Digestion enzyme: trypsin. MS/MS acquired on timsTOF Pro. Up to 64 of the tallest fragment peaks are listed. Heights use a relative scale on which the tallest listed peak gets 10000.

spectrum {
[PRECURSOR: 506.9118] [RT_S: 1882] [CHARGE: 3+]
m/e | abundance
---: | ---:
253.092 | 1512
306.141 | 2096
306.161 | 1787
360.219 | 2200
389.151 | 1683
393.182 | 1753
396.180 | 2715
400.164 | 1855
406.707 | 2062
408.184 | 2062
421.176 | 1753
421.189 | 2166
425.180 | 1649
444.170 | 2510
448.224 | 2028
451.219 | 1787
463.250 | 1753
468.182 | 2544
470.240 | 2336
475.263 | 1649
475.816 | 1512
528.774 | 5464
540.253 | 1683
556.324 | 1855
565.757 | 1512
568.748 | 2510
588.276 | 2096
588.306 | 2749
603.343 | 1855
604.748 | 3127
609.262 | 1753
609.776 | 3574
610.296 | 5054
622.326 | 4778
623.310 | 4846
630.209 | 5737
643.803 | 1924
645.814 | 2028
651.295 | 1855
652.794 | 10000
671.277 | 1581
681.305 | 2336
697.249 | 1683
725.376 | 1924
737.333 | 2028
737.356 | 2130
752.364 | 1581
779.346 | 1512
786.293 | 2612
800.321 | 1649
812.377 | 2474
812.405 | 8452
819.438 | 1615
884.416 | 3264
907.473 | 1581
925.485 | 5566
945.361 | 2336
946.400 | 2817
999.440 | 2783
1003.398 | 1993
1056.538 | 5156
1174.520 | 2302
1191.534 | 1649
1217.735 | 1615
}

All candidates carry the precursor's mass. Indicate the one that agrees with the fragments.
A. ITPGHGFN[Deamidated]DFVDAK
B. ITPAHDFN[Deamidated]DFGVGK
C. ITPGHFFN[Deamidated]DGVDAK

B, ITPAHDFN[Deamidated]DFGVGK.

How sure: almost certain
Fragment matches:
360.219 → y4
622.326 → y6
737.356 → y7
884.416 → y8
999.440 → y9
568.748 → y10++
652.794 → y12++
643.803 → y12-H2O++